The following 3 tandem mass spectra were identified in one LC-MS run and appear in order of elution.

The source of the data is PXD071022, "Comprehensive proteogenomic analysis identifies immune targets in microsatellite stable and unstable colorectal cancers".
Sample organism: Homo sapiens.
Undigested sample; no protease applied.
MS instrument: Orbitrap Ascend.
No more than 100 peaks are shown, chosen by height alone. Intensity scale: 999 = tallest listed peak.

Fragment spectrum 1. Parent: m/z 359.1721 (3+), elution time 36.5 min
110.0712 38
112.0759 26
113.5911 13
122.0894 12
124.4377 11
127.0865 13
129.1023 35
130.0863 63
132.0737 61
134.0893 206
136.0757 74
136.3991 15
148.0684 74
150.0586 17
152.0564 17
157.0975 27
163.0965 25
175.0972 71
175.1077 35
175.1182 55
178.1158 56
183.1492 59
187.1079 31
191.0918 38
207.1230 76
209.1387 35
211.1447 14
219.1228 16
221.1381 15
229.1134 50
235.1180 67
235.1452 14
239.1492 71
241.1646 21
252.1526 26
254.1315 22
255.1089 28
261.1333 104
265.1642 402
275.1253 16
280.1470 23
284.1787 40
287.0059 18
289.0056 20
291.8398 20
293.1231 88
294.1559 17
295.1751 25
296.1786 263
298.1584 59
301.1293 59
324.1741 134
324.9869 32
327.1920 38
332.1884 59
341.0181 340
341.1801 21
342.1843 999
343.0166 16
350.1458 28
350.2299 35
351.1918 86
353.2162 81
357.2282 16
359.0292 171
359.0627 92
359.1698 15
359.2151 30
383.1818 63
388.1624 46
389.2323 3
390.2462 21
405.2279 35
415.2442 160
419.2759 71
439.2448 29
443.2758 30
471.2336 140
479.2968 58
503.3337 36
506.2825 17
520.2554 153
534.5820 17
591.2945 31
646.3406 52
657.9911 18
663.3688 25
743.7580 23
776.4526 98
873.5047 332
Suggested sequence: YHSPADRVM
Assignment confidence: 0.90
Modifications: none
Bond coverage: 6 of 8
Identified fragments:
- 150.0586: y(1)
- 405.2279: y(3)
- 520.2554: y(4)
- 591.2945: y(5)
- 301.1293: b(2)
- 388.1624: b(3)
- 359.1698: precursor^3
- 110.0712: immonium H
- 136.0757: immonium Y

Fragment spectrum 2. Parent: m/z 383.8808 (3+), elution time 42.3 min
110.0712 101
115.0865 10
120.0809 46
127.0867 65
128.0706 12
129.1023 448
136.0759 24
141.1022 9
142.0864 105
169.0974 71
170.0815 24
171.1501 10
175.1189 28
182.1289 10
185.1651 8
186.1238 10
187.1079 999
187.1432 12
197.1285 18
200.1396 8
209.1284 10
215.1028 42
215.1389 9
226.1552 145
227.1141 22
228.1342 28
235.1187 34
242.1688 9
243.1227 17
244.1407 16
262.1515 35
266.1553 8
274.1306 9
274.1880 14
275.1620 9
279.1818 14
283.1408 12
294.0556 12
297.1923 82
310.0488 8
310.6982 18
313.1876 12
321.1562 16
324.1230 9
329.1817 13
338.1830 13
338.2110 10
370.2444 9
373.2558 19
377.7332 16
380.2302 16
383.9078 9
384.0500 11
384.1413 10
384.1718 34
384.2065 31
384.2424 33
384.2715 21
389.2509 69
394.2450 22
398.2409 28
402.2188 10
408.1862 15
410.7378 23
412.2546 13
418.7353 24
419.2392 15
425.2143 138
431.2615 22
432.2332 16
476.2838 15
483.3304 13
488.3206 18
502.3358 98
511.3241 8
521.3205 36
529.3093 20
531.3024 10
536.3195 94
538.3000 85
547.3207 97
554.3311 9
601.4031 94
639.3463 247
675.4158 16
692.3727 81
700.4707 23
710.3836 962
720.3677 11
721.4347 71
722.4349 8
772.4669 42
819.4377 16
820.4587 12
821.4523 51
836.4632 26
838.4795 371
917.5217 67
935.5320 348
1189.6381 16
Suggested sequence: DVVDGKYVVR
Assignment confidence: 0.99
Modifications: none
Bond coverage: 7 of 9
Identified fragments:
- 175.1189: y(1)
- 274.1880: y(2)
- 373.2558: y(3)
- 536.3195: y(4)
- 721.4347: y(6)
- 836.4632: y(7)
- 418.7353: y(7)^2
- 935.5320: y(8)
- 215.1028: b(2)
- 819.4377: y(7)-NH3
- 917.5217: y(8)-H2O
- 187.1079: a(2)
- 136.0759: immonium Y
- 419.2392: y(7)^2 M+1
- 722.4349: y(6) M+1
Likely co-fragmented peptide: DVPKATISRY/3 at m/z 383.88, with y(2) 338.1830, y(3) 425.2143, y(4) 538.3000, y(5) 639.3463, y(6) 710.3836, y(7) 838.4795

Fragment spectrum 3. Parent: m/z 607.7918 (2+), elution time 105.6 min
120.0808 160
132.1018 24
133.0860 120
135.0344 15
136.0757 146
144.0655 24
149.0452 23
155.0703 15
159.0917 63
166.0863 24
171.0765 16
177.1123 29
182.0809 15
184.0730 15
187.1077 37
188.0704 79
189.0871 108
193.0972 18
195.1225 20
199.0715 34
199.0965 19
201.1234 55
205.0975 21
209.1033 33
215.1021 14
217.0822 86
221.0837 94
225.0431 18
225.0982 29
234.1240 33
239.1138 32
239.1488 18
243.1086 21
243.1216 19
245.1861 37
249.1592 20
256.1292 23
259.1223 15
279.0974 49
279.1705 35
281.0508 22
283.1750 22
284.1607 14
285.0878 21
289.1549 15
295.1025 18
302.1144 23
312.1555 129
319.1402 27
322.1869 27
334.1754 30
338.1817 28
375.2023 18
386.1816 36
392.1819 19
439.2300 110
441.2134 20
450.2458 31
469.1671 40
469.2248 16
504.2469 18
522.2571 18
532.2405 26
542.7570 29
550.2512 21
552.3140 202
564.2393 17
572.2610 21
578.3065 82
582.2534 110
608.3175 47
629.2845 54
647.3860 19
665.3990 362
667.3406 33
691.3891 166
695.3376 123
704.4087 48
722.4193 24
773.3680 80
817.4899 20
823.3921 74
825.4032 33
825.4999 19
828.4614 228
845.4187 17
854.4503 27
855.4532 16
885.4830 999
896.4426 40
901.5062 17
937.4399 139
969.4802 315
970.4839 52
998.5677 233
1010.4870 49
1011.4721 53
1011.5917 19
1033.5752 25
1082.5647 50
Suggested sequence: THFWGPVANW
Assignment confidence: 0.90
Modifications: none
Bond coverage: 7 of 9
Identified fragments:
- 205.0975: y(1)
- 319.1402: y(2)
- 239.1138: b(2)
- 386.1816: b(3)
- 572.2610: b(4)
- 629.2845: b(5)
- 825.4032: b(7)
- 896.4426: b(8)
- 1010.4870: b(9)
- 302.1144: y(2)-NH3
- 120.0808: immonium F
- 159.0917: immonium W
Likely co-fragmented peptide: DTIGYLLTRY/2 at m/z 607.82, with y(1) 182.0809, b(2) 217.0822, y(2) 338.1817, y(3) 439.2300, b(5) 550.2512, y(4) 552.3140, y(5) 665.3990, y(6) 828.4614, y(7) 885.4830, y(8) 998.5677, b(9) 1033.5752